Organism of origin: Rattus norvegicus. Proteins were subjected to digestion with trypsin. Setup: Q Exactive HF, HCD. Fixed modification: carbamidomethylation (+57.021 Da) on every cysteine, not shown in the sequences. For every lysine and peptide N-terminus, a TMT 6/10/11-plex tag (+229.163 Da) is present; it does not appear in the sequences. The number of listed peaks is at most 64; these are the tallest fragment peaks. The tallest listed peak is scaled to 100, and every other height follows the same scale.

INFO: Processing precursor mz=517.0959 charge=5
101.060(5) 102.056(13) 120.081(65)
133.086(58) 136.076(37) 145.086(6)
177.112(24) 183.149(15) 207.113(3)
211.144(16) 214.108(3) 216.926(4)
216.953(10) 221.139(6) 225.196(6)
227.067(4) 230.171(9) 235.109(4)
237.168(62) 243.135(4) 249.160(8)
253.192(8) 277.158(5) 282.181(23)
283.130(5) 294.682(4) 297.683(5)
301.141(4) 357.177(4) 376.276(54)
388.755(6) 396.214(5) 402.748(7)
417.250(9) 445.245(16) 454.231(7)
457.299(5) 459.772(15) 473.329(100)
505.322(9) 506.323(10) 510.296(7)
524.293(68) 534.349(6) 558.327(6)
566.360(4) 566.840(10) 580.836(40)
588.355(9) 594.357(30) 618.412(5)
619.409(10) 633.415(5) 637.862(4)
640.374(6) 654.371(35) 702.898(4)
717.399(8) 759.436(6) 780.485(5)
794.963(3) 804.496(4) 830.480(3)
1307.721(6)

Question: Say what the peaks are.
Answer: 376.276: y1, 473.329: y2, 237.168: y2^2+, 588.355: y3, 294.682: y3^2+, 717.399: y4, 830.480: y5, 637.862: y9^2+, 457.299: b2, 594.357: b3, 297.683: b3^2+, 804.496: b5, 402.748: b5^2+, 459.772: b6^2+, 524.293: b7^2+, 580.836: b8^2+, 1307.721: b9, 654.371: b9^2+, 702.898: b10^2+, 759.436: b11^2+, 794.963: b12^2+, 566.360: a3, 183.149: internal-PL-28, 207.113: internal-AY-28, 211.144: internal-PL, 235.109: internal-AY, 243.135: internal-EL, 249.160: internal-YI-28, 277.158: internal-YI, 282.181: internal-PLA, 357.177: internal-LNE, 445.245: internal-PLAY, 454.231: internal-PLNE, 558.327: internal-PLAYI, 102.056: E immonium, 120.081: F immonium, 136.076: Y immonium, 230.171: whole tag

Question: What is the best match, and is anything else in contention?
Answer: NLHPLNELFPLAYIEDPK, 0.99

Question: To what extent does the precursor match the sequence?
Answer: The error is +2.8 ppm, given a calculated m/z of 517.0944.

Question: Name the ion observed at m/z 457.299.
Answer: Identity of m/z 457.299: b2 - the first 2 residues (NL), charge 1+.